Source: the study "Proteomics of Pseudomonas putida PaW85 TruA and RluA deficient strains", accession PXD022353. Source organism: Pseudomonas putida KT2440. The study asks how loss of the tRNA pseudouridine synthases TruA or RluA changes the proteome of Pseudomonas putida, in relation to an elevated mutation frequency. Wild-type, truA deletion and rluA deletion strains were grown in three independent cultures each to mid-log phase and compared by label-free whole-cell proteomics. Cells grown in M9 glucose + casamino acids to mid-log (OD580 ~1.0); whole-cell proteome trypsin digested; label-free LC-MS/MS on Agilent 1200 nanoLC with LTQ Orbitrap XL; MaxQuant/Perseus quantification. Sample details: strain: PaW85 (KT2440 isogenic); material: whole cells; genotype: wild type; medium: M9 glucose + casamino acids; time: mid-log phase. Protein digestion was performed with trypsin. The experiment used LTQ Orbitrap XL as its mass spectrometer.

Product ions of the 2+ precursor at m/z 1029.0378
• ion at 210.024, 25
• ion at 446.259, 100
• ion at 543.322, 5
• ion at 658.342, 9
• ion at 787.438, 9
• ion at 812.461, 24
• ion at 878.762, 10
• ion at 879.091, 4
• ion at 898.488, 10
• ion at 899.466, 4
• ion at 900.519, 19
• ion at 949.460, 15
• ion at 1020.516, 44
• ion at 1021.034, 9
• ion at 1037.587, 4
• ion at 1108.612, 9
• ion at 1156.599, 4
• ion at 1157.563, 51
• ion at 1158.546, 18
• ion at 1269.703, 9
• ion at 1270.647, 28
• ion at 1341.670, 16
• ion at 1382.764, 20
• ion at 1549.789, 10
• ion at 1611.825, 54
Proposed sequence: MKLETLAIHAGFSPDPTTK
Estimated probability: 45%
Other candidates: MKLETLALHAGFSPDPTTK (45%)
Peak identities (top candidate): 446.259 is y4, 658.342 is y6, 949.460 is y9, 1020.516 is y10, 1157.563 is y11, 1270.647 is y12, 1341.670 is y13, 899.466 is y17 2+, 787.438 is b7, 900.519 is b8, 1037.587 is b9, 1108.612 is b10, 1611.825 is b15